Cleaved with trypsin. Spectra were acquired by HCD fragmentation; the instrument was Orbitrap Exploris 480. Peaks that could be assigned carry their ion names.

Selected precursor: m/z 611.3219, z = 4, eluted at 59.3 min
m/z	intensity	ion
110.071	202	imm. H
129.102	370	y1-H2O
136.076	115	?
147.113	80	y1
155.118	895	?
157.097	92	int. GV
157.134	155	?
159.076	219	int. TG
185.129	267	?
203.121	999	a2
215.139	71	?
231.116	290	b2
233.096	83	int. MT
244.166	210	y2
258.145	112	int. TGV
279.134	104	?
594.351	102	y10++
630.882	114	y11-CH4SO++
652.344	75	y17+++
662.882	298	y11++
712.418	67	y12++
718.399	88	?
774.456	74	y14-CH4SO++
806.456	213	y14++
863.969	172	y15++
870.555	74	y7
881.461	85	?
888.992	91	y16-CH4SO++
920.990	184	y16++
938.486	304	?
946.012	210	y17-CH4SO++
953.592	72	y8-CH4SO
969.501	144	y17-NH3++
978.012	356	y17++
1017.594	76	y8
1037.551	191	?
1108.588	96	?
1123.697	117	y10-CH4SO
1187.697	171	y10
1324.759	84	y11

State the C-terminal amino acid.
K, that is, lysine.

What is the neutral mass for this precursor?
The expression (m/z − 1.00728) × 4 evaluates to 2441.258 Da.

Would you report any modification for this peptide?
Yes, the peptide carries oxidation on M15.

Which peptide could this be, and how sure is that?
VMTGVNNDSTVHGIM[Oxidation]LFRPLPK, probability 0.99

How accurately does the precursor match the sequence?
Taking 611.3213 as the calculated m/z, the error equals +1.1 ppm.